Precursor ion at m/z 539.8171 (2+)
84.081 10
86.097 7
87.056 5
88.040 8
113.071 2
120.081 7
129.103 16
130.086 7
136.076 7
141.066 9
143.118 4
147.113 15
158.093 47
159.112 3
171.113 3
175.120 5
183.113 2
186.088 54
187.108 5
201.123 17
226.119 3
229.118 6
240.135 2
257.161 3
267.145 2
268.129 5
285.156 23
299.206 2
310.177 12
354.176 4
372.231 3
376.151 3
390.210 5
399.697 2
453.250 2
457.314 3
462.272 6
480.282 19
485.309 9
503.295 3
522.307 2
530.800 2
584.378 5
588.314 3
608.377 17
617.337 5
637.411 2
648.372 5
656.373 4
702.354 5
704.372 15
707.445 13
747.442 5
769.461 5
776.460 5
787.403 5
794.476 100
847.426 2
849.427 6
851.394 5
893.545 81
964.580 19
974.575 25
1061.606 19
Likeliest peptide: NAVSVKGIYK
Confidence: 0.99
Competing matches: none in contention
Modifications: none
Calculated monoisotopic mass: 1077.6182 Da
Backbone bonds with an ion: 9 of 9
Protein match: Caspase-9 (CASP9, P55211)
Protein positions: 389-398
Precursor neutral mass: 1077.620 Da
Order taken from the database: none
Interpreted peaks: 147.113 = y1, 310.177 = y2, 480.282 = y4, 608.377 = y5, 707.445 = y6, 794.476 = y7, 893.545 = y8, 964.580 = y9, 186.088 = b2, 285.156 = b3, 656.373 = b7, 769.461 = b8, 129.103 = y1-18, 130.086 = y1-17, 462.272 = y4-18, 776.460 = y7-18, 267.145 = b3-18, 268.129 = b3-17, 354.176 = b4-18, 453.250 = b5-18, 87.056 = a1, 158.093 = a2, 257.161 = a3, 143.118 = AV-28 internal, 159.112 = VS-28 internal, 171.113 = AV internal, 187.108 = VS internal, 299.206 = KGI internal, 84.081 = imm. K-17, 86.097 = imm. L/I, 136.076 = imm. Y
Likely interfering peptide: DLM[+15.9949]SNITNR/2 at m/z 540.26, with 175.120 = y1, 229.118 = b2, 376.151 = b3, 390.210 = y3, 503.295 = y4, 617.337 = y5, 704.372 = y6

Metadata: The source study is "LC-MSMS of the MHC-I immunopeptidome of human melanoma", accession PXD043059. This one is from Homo sapiens. Recorded for this sample: extract: MHC class I immunoprecipitated peptides. No digest: the peptides were measured without adding a protease. Data were collected on orbitrap.